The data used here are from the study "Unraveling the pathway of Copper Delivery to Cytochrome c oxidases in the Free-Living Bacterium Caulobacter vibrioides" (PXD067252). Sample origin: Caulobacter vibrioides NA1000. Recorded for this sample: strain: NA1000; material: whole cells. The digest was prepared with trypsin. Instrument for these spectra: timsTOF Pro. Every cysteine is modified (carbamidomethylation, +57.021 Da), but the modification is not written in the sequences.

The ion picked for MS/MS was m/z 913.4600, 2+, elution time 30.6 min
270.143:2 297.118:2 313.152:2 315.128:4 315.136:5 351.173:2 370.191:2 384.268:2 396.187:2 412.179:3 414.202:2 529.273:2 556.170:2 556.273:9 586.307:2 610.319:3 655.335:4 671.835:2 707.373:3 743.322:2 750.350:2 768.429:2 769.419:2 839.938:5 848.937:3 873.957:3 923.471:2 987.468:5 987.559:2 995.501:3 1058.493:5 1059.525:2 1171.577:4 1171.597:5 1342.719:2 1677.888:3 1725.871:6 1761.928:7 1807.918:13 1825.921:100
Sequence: EQGVAAVIATHNM[+15.9949]ELAR
P(correct): 90%
PTMs: oxidation on M13 | Elemental formula: C76H128N24O26S | Theoretical neutral mass: 1824.9152 Da | Share of listed intensity explained: 66% | Protein's organism: Caulobacter vibrioides | Measured neutral mass: 1824.905 Da
Marked peaks: parent+ 1825.921; b6+ 556.273; y9+ 1058.493; y10+ 1171.597; y8+ 987.468; y16-H2O++ 839.938; b3+ 315.128; b7+ 655.335; y16++ 848.937; b4-H2O+ 396.187; b3-H2O+ 297.118; y10++ 586.307; b4+ 414.202; b8+ 768.429; b10-NH3+ 923.471